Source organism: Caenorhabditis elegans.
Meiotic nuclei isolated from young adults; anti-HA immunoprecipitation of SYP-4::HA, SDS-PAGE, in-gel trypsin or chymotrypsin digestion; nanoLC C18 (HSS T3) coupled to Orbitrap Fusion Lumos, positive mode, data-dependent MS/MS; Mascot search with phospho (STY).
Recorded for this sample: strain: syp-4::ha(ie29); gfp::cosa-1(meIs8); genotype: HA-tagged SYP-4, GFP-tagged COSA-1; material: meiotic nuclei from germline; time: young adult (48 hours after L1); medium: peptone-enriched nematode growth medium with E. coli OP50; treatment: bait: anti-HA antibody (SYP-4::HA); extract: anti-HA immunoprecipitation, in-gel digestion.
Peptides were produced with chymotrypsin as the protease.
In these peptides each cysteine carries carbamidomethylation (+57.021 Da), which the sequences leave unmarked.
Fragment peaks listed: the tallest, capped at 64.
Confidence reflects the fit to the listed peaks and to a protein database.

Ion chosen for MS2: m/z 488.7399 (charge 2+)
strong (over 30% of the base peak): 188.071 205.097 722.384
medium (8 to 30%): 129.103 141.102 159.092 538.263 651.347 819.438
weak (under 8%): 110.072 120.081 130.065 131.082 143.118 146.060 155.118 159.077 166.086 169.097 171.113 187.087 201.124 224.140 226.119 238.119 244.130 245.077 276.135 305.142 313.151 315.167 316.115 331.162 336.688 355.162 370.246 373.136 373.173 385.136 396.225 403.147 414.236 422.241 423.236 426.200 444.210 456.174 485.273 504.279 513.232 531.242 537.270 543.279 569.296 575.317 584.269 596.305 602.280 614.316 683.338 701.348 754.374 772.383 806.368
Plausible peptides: {"GLKDEASAW": "99%"}
Modifications: none
Chemical formula: C43H65N11O15
Calculated mass: 975.4662 Da
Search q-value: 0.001
Taxon: Caenorhabditis elegans
Measured neutral mass: 975.465 Da
Fragment assignments: 143.118 is a2; 159.092 is immonium W; 171.113 is b2; 187.087 is y1-H2O; 205.097 is y1; 276.135 is y2; 316.115 is internal DEA; 355.162 is internal KDE-H2O; 373.173 is internal KDE; 396.225 is b4-H2O; 403.147 is internal DEAS; 414.236 is b4; 444.210 is internal KDEA; 543.279 is b5; 596.305 is b6-H2O; 614.316 is b6; 683.338 is b7-H2O; 701.348 is b7; 754.374 is b8-H2O; 772.383 is b8; 806.368 is y7